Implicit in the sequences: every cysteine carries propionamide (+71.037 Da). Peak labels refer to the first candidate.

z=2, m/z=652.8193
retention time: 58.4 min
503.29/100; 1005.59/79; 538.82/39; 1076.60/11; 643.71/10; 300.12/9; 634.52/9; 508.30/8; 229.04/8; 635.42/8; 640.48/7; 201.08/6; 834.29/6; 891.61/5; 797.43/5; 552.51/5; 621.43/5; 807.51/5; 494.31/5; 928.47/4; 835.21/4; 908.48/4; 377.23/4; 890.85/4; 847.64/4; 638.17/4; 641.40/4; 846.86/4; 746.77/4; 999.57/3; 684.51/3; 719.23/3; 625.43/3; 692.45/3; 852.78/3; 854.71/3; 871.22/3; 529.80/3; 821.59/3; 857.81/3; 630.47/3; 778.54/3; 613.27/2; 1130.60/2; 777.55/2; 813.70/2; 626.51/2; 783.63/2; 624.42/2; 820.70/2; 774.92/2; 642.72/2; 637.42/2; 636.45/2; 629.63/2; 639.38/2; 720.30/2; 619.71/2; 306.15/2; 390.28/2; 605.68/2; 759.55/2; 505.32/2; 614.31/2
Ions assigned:
| m/z | ion |
|---|---|
| 201.08 | a2 |
| 300.12 | b3 |
| 306.15 | y2 |
| 377.23 | y3 |
| 503.29 | y9^2+ |
| 508.30 | y4 |
| 538.82 | y10^2+ |
| 613.27 | b6 |
| 621.43 | y5 |
| 643.71 | precursor-H2O^2+ |
| 684.51 | b7 |
| 692.45 | y6 |
| 797.43 | b8 |
| 807.51 | y7 |
| 908.48 | y8 |
| 928.47 | b9 |
| 999.57 | b10 |
| 1005.59 | y9 |
| 1076.60 | y10 |
| 1130.60 | b11 |
Proposed peptide: DLAPTDAIMAMR
ID confidence: near certain
Close rivals: -
Error: -1.8 ppm | Bonds covered: 10 of 11 | Precursor neutral mass: 1303.624 Da | Residues whose order the peaks leave open: D1-L2

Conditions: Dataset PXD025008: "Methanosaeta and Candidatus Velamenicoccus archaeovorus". Sample conditions: run type: fraction series; organism: Methanosaeta and Candidatus Velamenicoccus archaeovorus (enrichment culture); material: cells; medium: methanogenic medium with limonene as carbon source; extract: 10 000 S pellet (10kS cells); fraction: gel slice 10. Enzyme: trypsin. Run on LTQ Orbitrap Velos, fragmented with CID. Fragment m/z values are accurate only to about 0.5.